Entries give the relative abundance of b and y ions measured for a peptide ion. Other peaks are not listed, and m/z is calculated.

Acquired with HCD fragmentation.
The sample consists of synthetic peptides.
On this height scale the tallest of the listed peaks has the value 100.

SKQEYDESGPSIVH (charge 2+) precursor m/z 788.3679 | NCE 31
156.077/100.0 y1|216.134/47.0 b2|255.145/52.0 y2|344.193/31.0 b3|368.229/6.0 y3|
473.235/16.0 b4|552.314/20.0 y5|609.336/23.0 y6|636.299/8.0 b5|696.367/29.0 y7|
744.852/11.0 y13²⁺|751.326/15.0 b6|825.410/20.0 y8|880.368/6.0 b7|940.437/34.0 y9|
967.400/5.0 b8|1024.422/10.0 b9|1103.500/37.0 y10|1208.507/7.0 b11|1232.543/28.0 y11|
1321.591/16.0 b12|1360.602/18.0 y12|1420.659/18.0 b13

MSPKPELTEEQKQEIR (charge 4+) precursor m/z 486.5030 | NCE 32
175.119/8.0 y1|219.080/13.0 b2|288.203/17.0 y2|337.203/2.0 y5²⁺|401.233/3.0 y6²⁺|
417.246/6.0 y3|465.754/3.0 y7²⁺|500.595/8.0 y12³⁺|530.275/5.0 y8²⁺|543.293/13.0 y13³⁺|
545.304/17.0 y4|575.644/6.0 y14³⁺|580.799/12.0 y9²⁺|604.655/32.0 y15³⁺|637.341/14.0 y10²⁺|
673.399/10.0 y5|701.862/6.0 y11²⁺|750.389/100.0 y12²⁺|801.458/7.0 y6|814.436/7.0 y13²⁺|
930.500/6.0 y7|1059.543/4.0 y8|1160.591/5.0 y9|1273.675/4.0 y10

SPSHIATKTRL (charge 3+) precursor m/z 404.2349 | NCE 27
185.092/13.6 b2|259.176/2.5 y4²⁺|261.637/2.5 b5²⁺|297.156/3.7 b6²⁺|309.700/4.9 y5²⁺|
345.219/6.2 y6²⁺|389.251/14.8 y3|401.761/6.2 y7²⁺|409.183/6.2 b4|470.290/25.9 y8²⁺|
513.806/100.0 y9²⁺|517.346/9.9 y4|522.267/3.7 b5|562.333/45.7 y10²⁺|593.304/2.5 b6|
618.393/16.0 y5|689.430/21.0 y6|802.515/13.6 y7

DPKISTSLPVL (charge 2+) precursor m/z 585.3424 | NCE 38
132.102/21.0 y1|213.087/12.0 b2|231.170/37.0 y2|328.223/100.0 y3|341.182/36.0 b3|
365.193/2.0 b7²⁺|441.307/4.0 y4|454.266/42.0 b4|470.261/1.0 b9²⁺|541.298/28.0 b5|
642.346/13.0 b6|729.378/87.0 b7|842.462/73.0 b8

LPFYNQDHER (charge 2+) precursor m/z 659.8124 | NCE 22
175.119/8.0 y1|211.144/11.0 b2|304.162/3.0 y2|358.213/6.0 b3|441.220/12.0 y3|
481.210/3.0 y7²⁺|521.276/3.0 b4|554.744/30.0 y8²⁺|556.247/4.0 y4|603.270/100.0 y9²⁺|
635.319/2.0 b5|684.306/4.0 y5|763.377/1.0 b6|798.349/12.0 y6|878.404/9.0 b7|
961.412/14.0 y7|1015.463/2.0 b8|1108.481/17.0 y8|1144.506/4.0 b9|1205.533/2.0 y9

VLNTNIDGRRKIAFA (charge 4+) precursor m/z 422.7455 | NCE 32
213.160/14.0 b2|237.123/10.0 y2|306.859/2.0 y8³⁺|327.203/2.0 b3|459.785/73.0 y8²⁺|
517.299/17.0 y9²⁺|549.340/3.0 y5|570.318/2.0 b10²⁺|573.841/23.0 y10²⁺|630.862/65.0 y11²⁺|
681.386/100.0 y12²⁺|738.408/83.0 y13²⁺